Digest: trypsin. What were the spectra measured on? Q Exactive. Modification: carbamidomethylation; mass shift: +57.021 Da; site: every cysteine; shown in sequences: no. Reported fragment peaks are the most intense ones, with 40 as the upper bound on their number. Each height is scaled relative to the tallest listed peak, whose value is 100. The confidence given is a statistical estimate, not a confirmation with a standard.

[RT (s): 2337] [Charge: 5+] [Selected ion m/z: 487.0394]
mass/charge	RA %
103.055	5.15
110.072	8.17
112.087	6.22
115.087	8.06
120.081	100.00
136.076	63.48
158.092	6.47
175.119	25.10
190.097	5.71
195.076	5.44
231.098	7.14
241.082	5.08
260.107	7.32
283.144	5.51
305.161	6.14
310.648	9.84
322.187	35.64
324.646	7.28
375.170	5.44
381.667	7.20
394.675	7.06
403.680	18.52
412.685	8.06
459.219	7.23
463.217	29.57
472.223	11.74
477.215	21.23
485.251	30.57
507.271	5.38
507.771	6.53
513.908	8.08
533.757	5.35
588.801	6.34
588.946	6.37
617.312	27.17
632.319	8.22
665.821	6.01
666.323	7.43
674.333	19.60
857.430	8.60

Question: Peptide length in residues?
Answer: The peptide has 20 residues.

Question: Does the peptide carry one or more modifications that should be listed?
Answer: Nope.

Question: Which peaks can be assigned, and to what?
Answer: 175.119 = y_1, 322.187 = y_2, 485.251 = y_3, 632.319 = y_4, 857.430 = y_6, 507.271 = y_7++, 588.801 = y_8++, 617.312 = y_9++, 674.333 = y_10++, 412.685 = b_8++, 158.092 = y_1-NH3, 305.161 = y_2-NH3, 665.821 = y_10-NH3++, 241.082 = b_2-H2O, 324.646 = b_6-H2O++, 375.170 = b_7-H2O++, 403.680 = b_8-H2O++, 477.215 = b_9-H2O++, 533.757 = b_10-H2O++, 231.098 = a_2, 110.072 = Imm-H, 112.087 = Imm-R-NH3, 120.081 = Imm-F, 136.076 = Imm-Y, 507.771 = y_7++ isotope, 666.323 = y_10-NH3++ isotope

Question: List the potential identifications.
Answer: EEGGRHTGFLNGYRPQFYFR [very high, 98%]

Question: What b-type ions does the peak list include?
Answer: b8.